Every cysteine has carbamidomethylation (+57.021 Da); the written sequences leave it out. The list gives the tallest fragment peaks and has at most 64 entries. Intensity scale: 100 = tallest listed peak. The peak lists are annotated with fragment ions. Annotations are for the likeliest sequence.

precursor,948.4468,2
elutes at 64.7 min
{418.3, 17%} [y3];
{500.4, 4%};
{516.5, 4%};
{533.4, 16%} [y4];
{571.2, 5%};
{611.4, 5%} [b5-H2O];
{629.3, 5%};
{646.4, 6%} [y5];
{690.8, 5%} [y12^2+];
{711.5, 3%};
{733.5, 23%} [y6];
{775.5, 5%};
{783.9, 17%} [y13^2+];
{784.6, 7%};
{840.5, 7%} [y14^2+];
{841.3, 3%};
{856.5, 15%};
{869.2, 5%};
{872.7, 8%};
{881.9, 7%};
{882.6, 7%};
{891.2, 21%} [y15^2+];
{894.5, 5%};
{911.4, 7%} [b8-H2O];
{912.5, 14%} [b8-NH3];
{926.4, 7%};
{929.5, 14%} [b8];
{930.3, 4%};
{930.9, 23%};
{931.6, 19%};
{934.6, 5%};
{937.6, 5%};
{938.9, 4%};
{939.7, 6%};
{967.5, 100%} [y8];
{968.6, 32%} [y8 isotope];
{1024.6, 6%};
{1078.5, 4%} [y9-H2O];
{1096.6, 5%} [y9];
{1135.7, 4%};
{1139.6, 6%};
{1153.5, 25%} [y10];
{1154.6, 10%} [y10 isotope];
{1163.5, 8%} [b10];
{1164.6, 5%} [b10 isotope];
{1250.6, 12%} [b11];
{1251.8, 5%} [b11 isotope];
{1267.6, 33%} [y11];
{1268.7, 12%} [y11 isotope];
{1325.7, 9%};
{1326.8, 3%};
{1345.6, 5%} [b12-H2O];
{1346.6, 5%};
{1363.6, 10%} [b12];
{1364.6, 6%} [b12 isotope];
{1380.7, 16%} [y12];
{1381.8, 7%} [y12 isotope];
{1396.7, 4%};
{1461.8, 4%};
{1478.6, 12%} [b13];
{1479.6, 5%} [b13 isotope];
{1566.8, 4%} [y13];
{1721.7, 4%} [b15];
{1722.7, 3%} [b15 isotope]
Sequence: DTLWLNGEPHSIDNER, firm, 99%
Mods: none | Bonds covered: 13 of 15 | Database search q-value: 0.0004

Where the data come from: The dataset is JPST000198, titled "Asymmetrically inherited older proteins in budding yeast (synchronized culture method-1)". The material is from Saccharomyces cerevisiae. Recorded for this sample: material: mother cells; treatment: alpha-factor synchronization; time: one cell cycle after G1 release; fraction: fraction 3. Peptides were produced with trypsin as the protease. The mass spectrometer used for acquisition was LTQ Orbitrap. The fragment scans are low resolution (about ±0.5 m/z).